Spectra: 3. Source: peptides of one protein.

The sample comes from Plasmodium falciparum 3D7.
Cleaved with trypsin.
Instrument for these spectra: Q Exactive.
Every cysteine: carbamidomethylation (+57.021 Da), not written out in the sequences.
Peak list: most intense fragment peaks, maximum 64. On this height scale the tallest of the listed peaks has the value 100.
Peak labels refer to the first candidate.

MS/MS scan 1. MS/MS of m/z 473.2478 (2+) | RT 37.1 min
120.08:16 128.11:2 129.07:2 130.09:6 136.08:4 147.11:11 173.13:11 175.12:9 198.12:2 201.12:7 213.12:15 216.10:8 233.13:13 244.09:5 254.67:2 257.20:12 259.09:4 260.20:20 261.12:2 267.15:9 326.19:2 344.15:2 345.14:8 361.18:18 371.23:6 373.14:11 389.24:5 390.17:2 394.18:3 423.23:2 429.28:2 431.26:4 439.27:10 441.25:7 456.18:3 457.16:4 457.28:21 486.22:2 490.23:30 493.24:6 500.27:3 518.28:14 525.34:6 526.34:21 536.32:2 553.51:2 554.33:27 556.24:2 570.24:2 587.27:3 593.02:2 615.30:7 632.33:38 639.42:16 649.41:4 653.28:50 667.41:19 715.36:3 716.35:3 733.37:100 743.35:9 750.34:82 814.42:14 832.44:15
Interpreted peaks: 147.11: y_1, 260.20: y_2, 389.24: y_3, 518.28: y_4, 632.33: y_5, 733.37: y_6, 832.44: y_7, 213.12: b_2, 130.09: y_1-17, 371.23: y_3-18, 500.27: y_4-18, 615.30: y_5-17, 715.36: y_6-18, 716.35: y_6-17, 814.42: y_7-18, 345.14: int(TNE), 373.14: int(NEE)
Candidate sequences:
1. (ac)-AVTNEEIK - high, 99%
Likely also present: AGSKIPLPYEGER/3 at m/z 472.92, with 129.07: b_2, 175.12: y_1, 216.10: b_3, 361.18: y_3, 457.28: b_5, 490.23: y_4, 554.33: b_6, 653.28: y_5, 750.34: y_6

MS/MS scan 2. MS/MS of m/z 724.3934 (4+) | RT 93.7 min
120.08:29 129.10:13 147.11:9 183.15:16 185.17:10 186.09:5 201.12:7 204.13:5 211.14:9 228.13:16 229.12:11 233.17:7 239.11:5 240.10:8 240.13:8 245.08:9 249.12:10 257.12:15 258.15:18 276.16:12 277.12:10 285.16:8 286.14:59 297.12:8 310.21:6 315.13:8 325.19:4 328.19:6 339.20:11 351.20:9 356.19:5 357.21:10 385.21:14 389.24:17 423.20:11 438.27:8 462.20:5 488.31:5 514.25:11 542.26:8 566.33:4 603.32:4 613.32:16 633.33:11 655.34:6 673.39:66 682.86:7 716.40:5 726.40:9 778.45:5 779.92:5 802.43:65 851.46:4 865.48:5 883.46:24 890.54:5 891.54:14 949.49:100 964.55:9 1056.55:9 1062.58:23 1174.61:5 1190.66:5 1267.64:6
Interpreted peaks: 147.11: y_1, 276.16: y_2, 389.24: y_3, 488.31: y_4, 673.39: y_6, 802.43: y_7, 949.49: y_8, 1062.58: y_9, 1190.66: y_10, 286.14: b_3, 385.21: b_4, 514.25: b_5, 613.32: b_6, 726.40: b_7, 1056.55: b_10, 1267.64: b_12, 682.86: b_13^2+, 129.10: y_1-18, 328.19: y_6-18^2+, 779.92: b_15-18^2+, 258.15: a_3, 357.21: a_4, 183.15: int(PI-28), 186.09: int(GQ), 201.12: int(DL-28), 211.14: int(PI), 228.13: int(VQ), 229.12: int(DL), 249.12: int(FE-28), 257.12: int(QQ), 277.12: int(FE), 285.16: int(GQV), 297.12: int(EGQ-18), 310.21: int(PIV), 315.13: int(EGQ), 325.19: int(NPI), 356.19: int(VQQ), 438.27: int(PIVQ), 566.33: int(PIVQQ)
Candidate sequences:
1. GDLVEVIKDSPNPIVQQLFEGQVIEK - high, 99%

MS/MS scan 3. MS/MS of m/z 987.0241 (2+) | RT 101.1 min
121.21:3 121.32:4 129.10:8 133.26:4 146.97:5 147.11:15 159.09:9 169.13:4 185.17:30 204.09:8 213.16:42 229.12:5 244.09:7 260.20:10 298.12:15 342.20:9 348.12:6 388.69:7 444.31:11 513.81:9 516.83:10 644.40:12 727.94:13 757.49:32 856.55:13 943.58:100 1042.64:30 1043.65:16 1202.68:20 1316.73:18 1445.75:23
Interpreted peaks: 147.11: y_1, 260.20: y_2, 444.31: y_4, 644.40: y_6, 757.49: y_7, 856.55: y_8, 943.58: y_9, 1042.64: y_10, 1202.68: y_11, 1316.73: y_12, 1445.75: y_13, 213.16: b_2, 342.20: b_3, 129.10: y_1-18, 185.17: a_2, 229.12: int(VE), 244.09: int(EN), 159.09: Imm-W
Candidate sequences:
1. LVEWENCVSVIEAAILK - high, 99%

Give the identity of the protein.
Myosin-A (MyoA, Q8IDR3).

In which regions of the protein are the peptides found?
AVTNEEIK (2-9), GDLVEVIKDSPNPIVQQLFEGQVIEK (607-632), LVEWENCVSVIEAAILK (774-790).

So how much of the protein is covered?
Coverage by residue: 51 of 818 (6%).